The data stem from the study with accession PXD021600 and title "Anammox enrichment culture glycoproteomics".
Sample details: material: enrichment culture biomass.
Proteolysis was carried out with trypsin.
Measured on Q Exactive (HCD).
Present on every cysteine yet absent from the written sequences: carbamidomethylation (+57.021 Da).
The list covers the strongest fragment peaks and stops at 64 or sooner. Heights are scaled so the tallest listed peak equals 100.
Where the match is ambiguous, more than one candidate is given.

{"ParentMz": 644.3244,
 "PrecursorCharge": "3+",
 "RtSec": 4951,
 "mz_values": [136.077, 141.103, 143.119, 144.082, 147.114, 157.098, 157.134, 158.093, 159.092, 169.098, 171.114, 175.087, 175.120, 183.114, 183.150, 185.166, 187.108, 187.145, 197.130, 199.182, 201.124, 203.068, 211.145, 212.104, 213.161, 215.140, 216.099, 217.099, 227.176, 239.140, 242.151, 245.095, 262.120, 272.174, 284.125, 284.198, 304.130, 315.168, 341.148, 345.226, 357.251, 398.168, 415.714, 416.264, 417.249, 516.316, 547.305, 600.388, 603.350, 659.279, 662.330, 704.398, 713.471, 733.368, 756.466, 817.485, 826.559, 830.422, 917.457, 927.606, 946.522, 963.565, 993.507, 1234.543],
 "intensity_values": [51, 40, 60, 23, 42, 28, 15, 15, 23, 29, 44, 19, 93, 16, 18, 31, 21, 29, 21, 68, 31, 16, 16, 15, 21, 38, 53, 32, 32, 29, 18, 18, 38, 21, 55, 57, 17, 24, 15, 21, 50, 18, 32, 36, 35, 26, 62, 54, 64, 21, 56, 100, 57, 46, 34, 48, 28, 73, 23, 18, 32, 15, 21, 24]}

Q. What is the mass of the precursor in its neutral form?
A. 1929.951 Da, i.e. (m/z − 1.00728) × 3.

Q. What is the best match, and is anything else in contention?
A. GILVSQVSDDSPADMAGLR - firm, 99%

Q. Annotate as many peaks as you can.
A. [(143.119, "a2"), (158.093, "y1-NH3"), (171.114, "b2"), (175.120, "y1"), (242.151, "int(AGL)"), (284.125, "int(PAD)"), (284.198, "b3"), (315.168, "int(VSQ)"), (345.226, "y3"), (415.714, "y8(2+)"), (416.264, "y4"), (547.305, "y5"), (662.330, "y6"), (733.368, "y7"), (830.422, "y8"), (917.457, "y9"), (1234.543, "y12")]

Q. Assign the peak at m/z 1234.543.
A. The peak at m/z 1234.543 is the ion y12, which here means the last 12 residues (SDDSPADMAGLR), charge 1+.

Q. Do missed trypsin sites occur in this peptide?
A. No missed sites.